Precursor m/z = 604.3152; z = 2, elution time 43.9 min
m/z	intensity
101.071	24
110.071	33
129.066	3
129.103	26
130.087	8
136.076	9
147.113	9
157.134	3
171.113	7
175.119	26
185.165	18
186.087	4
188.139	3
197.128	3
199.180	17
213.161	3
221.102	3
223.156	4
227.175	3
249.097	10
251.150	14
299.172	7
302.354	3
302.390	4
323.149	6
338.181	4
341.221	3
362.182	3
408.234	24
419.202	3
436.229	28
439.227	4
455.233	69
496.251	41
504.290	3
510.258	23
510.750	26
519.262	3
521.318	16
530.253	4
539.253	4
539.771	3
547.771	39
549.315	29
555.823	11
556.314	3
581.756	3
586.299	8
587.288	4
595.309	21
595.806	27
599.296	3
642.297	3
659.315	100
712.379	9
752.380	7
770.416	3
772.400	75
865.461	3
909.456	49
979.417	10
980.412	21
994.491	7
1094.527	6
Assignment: LGQHLYGTYR
P(correct): 99%
Calculated monoisotopic mass: 1206.6146 Da | Precursor mass error: +1.1 ppm | Bonds covered: 9 of 9 | Protein: Proto-oncogene tyrosine-protein kinase receptor Ret (RET, P07949) | Protein positions: 68-77 | Precursor neutral mass: 1206.616 Da | Stretches of unproven order: none
Peaks accounted for: imm. Q = 101.071 | imm. H = 110.071 | imm. Y = 136.076 | b2 = 171.113 | y1 = 175.119 | int(GQ) = 186.087 | int(HL-CO) = 223.156 | int(HL) = 251.150 | b3 = 299.172 | int(GQH) = 323.149 | y2 = 338.181 | a4 = 408.234 | b4-NH3 = 419.202 | b4 = 436.229 | y3 = 439.227 | y7(2+) = 455.233 | y4 = 496.251 | y8-H2O(2+) = 510.258 | y8-NH3(2+) = 510.750 | y8(2+) = 519.262 | a5 = 521.318 | y9-NH3(2+) = 539.253 | y9(2+) = 547.771 | b5 = 549.315 | parent-H2O(2+) = 595.309 | parent-NH3(2+) = 595.806 | y5-NH3 = 642.297 | y5 = 659.315 | b6 = 712.379 | b7-NH3 = 752.380 | y6 = 772.400 | y7 = 909.456 | y9 = 1094.527

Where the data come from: Sample organism: Homo sapiens. Experimental condition: material: cultured breast cancer cells. Digestion of the proteins employed trypsin. Fragmentation mode: HCD.